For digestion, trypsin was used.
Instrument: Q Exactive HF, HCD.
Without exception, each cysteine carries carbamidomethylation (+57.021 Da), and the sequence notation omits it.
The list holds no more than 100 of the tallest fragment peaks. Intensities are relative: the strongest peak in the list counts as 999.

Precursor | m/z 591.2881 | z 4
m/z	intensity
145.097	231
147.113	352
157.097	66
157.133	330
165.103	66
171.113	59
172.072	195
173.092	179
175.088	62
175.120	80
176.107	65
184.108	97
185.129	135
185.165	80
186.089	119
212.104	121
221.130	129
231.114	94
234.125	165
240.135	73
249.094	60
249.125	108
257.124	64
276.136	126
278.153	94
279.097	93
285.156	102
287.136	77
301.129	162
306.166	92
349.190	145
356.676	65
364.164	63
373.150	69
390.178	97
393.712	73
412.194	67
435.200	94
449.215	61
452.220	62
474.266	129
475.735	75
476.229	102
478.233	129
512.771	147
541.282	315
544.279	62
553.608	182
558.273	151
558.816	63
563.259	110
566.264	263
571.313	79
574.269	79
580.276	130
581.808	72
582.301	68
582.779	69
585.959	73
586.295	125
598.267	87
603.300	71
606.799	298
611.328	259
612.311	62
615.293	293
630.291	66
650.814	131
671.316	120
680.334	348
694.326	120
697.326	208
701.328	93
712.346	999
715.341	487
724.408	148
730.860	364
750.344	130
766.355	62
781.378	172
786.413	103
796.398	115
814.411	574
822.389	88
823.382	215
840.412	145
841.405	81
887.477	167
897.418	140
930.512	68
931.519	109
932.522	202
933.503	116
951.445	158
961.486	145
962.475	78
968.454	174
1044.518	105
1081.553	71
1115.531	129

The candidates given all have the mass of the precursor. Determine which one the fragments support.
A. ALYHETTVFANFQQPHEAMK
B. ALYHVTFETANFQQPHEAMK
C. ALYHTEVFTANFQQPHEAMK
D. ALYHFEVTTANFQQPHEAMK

Option C: ALYHTEVFTANFQQPHEAMK.

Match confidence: 0.99
Explained peaks: 145.097 = internal TA-CO; 147.113 = y1; 157.133 = a2; 173.092 = internal TA; 185.129 = b2; 186.089 = internal AN; 221.130 = internal FT-CO; 231.114 = internal FT-H2O; 234.125 = b4-H2O^2; 249.125 = internal FT; 257.124 = internal QQ; 276.136 = internal FQ; 278.153 = y2; 287.136 = internal TAN; 301.129 = internal YH; 349.190 = y3; 356.676 = y6^2; 364.164 = internal PHE; 390.178 = internal NFQ; 412.194 = y7-NH3^2; 435.200 = internal PHEA; 475.735 = y8-H2O^2; 478.233 = y4; 558.273 = y9^2; 586.295 = b5; 598.267 = y5-NH3; 615.293 = y5; 650.814 = y11^2; 697.326 = b6-H2O; 701.328 = y12^2; 712.346 = y6; 715.341 = b6; 766.355 = y13-NH3^2; 786.413 = a7; 796.398 = b7-H2O; 814.411 = b7; 822.389 = y7-H2O; 823.382 = y7-NH3; 840.412 = y7; 951.445 = y8-NH3; 961.486 = b8; 968.454 = y8; 1044.518 = b9-H2O; 1115.531 = y9